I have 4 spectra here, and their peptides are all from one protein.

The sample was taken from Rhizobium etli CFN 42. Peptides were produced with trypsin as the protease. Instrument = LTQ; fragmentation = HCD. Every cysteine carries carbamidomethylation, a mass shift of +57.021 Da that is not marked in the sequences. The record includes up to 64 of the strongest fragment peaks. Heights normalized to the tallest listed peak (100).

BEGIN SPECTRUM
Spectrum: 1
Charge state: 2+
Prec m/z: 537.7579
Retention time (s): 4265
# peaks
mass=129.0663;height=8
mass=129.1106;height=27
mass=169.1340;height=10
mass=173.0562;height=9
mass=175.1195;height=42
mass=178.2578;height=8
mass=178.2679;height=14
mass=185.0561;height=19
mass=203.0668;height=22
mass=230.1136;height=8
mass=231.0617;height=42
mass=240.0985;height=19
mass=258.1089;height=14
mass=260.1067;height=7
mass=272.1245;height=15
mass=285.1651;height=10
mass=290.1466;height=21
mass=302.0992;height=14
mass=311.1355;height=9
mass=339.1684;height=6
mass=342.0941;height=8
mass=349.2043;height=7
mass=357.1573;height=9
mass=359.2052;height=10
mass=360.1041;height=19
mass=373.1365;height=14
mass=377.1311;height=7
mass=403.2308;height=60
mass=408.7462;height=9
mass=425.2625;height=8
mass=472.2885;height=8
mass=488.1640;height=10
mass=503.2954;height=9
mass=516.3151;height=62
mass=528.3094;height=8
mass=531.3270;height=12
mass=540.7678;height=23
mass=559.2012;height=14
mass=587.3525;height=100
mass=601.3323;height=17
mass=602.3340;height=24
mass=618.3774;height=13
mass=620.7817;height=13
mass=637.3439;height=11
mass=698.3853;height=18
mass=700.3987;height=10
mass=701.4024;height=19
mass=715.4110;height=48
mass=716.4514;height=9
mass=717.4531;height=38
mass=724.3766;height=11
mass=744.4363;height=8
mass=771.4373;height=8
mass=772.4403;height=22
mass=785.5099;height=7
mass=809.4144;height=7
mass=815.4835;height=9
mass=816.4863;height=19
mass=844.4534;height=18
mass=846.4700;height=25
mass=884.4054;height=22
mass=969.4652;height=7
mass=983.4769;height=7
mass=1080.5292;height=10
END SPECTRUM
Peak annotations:
175.1195	y1+ +R
290.1466	y2+ +D
403.2308	y3+ +L
516.3151	y4+ +I
587.3525	y5+ +A
715.4110	y6+ +Q
844.4534	y7+ +E
231.0617	b2+ +DD
360.1041	b3+ +E
488.1640	b4+ +Q
559.2012	b5+ +A
698.3853	y6-NH3+
349.2043	y6-H2O++
342.0941	b3-H2O+
203.0668	a2+
230.1136	internal EQ-CO
240.0985	internal EQ-H2O
258.1089	internal EQ
Likeliest peptide: DDEQAILDR - near certain
Likely interfering peptide: DGEAVEIPSR (2+), giving b2+ 173.0562, b3+ 302.0992, y3+ 359.2052, b4+ 373.1365, y4+ 472.2885, y5+ 601.3323, y6+ 700.3987, y7+ 771.4373

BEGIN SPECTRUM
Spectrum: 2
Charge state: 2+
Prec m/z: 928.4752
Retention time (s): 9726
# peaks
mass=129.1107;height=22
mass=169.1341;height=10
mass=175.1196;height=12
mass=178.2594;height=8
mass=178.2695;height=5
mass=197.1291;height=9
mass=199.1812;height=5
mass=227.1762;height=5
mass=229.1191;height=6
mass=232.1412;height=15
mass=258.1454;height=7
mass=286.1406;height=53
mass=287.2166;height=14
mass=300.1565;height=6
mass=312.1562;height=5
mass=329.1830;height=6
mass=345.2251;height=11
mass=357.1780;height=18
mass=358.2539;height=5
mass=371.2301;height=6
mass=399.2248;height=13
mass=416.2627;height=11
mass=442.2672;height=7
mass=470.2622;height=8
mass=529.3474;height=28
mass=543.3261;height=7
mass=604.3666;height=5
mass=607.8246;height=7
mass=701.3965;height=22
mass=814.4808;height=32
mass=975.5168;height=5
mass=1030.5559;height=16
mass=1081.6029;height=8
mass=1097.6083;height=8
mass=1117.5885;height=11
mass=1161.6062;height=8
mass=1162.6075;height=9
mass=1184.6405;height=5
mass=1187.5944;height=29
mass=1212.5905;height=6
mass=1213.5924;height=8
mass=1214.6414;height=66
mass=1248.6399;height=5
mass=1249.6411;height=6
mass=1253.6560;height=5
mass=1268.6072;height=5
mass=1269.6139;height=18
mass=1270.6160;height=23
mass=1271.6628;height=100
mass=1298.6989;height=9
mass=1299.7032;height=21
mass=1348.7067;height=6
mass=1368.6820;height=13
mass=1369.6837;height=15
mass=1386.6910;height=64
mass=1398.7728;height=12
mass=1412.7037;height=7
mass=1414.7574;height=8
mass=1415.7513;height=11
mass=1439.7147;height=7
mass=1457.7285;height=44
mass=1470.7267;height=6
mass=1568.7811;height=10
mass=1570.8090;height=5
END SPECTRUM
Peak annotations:
175.1196	y1+ +R
232.1412	y2+ +G
345.2251	y3+ +L
416.2627	y4+ +A
529.3474	y5+ +L
701.3965	y7+ +GD
814.4808	y8+ +L
1030.5559	y10+ +TD
1117.5885	y11+ +S
1214.6414	y12+ +P
607.8246	y12++
1271.6628	y13+ +G
1386.6910	y14+ +D
1457.7285	y15+ +A
1570.8090	y16+ +L
286.1406	b3+ +GDI
399.2248	b4+ +L
470.2622	b5+ +A
1253.6560	y13-H2O+
1368.6820	y14-H2O+
1439.7147	y15-H2O+
258.1454	a3+
371.2301	a4+
442.2672	a5+
199.1812	internal IL-CO
227.1762	internal IL
229.1191	internal DI
300.1565	internal LAD
357.1780	internal LADG
1369.6837	y14-H2O+ isotope
Likeliest peptide: GDILADGPSTDLGDLALGR - near certain

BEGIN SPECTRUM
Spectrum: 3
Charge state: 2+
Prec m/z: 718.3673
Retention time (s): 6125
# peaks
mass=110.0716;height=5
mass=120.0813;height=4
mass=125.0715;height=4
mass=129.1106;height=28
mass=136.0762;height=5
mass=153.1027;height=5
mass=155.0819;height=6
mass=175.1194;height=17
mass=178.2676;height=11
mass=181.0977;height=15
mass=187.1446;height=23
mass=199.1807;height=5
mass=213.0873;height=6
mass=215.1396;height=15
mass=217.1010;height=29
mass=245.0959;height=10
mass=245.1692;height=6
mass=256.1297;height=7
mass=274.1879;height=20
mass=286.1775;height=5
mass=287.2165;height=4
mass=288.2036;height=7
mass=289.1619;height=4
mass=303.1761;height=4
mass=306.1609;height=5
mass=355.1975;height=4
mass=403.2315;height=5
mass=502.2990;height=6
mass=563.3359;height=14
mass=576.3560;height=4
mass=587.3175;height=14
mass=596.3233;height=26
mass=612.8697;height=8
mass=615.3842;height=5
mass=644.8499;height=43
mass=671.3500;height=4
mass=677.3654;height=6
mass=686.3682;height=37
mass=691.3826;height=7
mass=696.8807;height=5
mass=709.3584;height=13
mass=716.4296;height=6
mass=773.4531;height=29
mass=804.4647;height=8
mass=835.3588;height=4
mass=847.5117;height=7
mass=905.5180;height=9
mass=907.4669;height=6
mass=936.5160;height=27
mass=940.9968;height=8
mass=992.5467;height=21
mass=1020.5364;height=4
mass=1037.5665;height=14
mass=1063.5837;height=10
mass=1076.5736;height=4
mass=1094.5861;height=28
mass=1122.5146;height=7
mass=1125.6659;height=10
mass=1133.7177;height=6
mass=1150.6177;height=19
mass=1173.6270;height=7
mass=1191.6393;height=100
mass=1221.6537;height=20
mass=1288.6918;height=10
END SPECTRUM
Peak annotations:
175.1194	y1+ +R
274.1879	y2+ +V
403.2315	y3+ +E
502.2990	y4+ +V
615.3842	y5+ +I
716.4296	y6+ +T
773.4531	y7+ +G
936.5160	y8+ +Y
1037.5665	y9+ +T
1094.5861	y10+ +G
1191.6393	y11+ +P
596.3233	y11++
1288.6918	y12+ +P
644.8499	y12++
245.0959	b2+ +M[Oxidation]P
1020.5364	y9-NH3+
1076.5736	y10-H2O+
1173.6270	y11-H2O+
587.3175	y11-H2O++
181.0977	b2-CH4SO+
217.1010	a2+
686.3682	p-CH4SO++
709.3584	p-H2O++
155.0819	internal PG
187.1446	internal TI-CO
215.1396	internal TI
256.1297	internal PGT
136.0762	Y immonium
Likeliest peptide: M[Oxidation]PPGTYGTIVEVR - near certain

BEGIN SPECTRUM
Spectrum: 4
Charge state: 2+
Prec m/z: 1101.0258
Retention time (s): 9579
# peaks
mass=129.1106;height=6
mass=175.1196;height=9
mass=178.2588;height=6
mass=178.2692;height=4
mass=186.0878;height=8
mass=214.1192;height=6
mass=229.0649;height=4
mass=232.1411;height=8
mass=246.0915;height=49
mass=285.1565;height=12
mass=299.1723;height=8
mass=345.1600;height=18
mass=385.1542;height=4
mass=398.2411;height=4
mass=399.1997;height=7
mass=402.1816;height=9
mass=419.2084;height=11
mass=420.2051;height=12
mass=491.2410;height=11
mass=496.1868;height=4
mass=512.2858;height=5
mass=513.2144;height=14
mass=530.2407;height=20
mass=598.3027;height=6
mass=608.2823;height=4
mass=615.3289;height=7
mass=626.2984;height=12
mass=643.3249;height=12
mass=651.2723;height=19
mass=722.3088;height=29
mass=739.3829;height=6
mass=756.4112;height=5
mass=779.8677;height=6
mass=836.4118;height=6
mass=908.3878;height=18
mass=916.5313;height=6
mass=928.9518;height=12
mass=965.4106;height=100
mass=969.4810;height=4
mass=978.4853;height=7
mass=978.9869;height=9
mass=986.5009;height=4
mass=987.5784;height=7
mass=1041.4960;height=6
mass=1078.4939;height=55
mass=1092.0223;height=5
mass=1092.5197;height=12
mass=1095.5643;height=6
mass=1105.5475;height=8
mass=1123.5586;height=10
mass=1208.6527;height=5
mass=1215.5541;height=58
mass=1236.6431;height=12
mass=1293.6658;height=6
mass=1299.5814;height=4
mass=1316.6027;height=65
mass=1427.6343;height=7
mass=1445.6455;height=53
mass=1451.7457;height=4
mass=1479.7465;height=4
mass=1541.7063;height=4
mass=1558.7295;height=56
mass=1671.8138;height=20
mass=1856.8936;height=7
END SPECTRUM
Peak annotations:
175.1196	y1+ +R
232.1411	y2+ +G
420.2051	y4+ +GM
491.2410	y5+ +A
651.2723	y6+ +C
722.3088	y7+ +A
908.3878	y8+ +W
965.4106	y9+ +G
1078.4939	y10+ +L
1215.5541	y11+ +H
608.2823	y11++
1316.6027	y12+ +T
1445.6455	y13+ +E
1558.7295	y14+ +L
779.8677	y14++
1671.8138	y15+ +I
836.4118	y15++
1856.8936	y17+ +GQ
928.9518	y17++
978.4853	y18++ +V
246.0915	b2+ +MN
345.1600	b3+ +V
402.1816	b4+ +G
530.2407	b5+ +Q
643.3249	b6+ +I
756.4112	b7+ +L
986.5009	b9+ +ET
1123.5586	b10+ +H
1236.6431	b11+ +L
1293.6658	b12+ +G
1479.7465	b13+ +W
1299.5814	y12-NH3+
1427.6343	y13-H2O+
1541.7063	y14-NH3+
229.0649	b2-NH3+
385.1542	b4-NH3+
513.2144	b5-NH3+
626.2984	b6-NH3+
739.3829	b7-NH3+
969.4810	b9-NH3+
1105.5475	b10-H2O+
615.3289	a6+
1095.5643	a10+
1208.6527	a11+
1451.7457	a13+
1092.0223	p-H2O++
1092.5197	p-NH3++
186.0878	internal GQ
214.1192	internal NV
285.1565	internal VGQ
299.1723	internal GQI
398.2411	internal VGQI
399.1997	internal NVGQ
978.9869	y18++ isotope
Likeliest peptide: MNVGQILETHLGWACAGMGR - near certain

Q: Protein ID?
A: DNA-directed RNA polymerase subunit beta (rpoB, Q2K9M4).

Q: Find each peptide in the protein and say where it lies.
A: GDILADGPSTDLGDLALGR (789-807), MPPGTYGTIVEVR (929-941), DDEQAILDR (970-978), MNVGQILETHLGWACAGMGR (1129-1148).

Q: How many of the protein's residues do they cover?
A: They cover 4% of the protein, 61 of its 1379 residues.